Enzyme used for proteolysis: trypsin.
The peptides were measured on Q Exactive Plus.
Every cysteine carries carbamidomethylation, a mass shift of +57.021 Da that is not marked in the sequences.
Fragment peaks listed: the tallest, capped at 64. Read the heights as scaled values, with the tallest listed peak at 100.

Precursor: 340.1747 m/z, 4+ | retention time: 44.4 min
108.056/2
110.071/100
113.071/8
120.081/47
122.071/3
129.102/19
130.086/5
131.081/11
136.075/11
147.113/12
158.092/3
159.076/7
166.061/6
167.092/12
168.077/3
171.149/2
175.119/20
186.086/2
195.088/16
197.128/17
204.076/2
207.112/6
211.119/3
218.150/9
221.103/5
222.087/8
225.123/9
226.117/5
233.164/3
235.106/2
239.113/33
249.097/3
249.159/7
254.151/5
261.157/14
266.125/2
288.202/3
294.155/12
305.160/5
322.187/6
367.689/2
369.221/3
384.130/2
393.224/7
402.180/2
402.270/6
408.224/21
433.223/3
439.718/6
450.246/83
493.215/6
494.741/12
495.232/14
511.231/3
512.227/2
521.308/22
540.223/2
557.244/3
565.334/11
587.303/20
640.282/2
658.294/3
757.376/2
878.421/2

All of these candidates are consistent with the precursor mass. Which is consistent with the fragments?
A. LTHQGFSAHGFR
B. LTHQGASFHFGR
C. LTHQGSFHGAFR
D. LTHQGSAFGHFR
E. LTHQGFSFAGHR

Answer: C

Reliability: confident
Assignments:
- 110.071: immonium H
- 450.246: y4+
- 120.081: immonium F
- 239.113: int. TH
- 175.119: y1+
- 587.303: y5+
- 197.128: b2-H2O+
- 195.088: int. HG
- 495.232: y9-NH3++
- 494.741: y9-H2O++
- 167.092: int. HG-CO
- 294.155: y5++
- 393.224: y3+
- 207.112: int. SF-CO
- 322.187: y2+
- 439.718: y8++
- 221.103: int. TH-H2O
- 305.160: y2-NH3+
- 211.119: int. TH-CO
- 158.092: y1-NH3+
- 433.223: y4-NH3+
- 235.106: int. SF
- 367.689: y6++
- 878.421: y8+
- 266.125: int. HQ
- 186.086: int. QG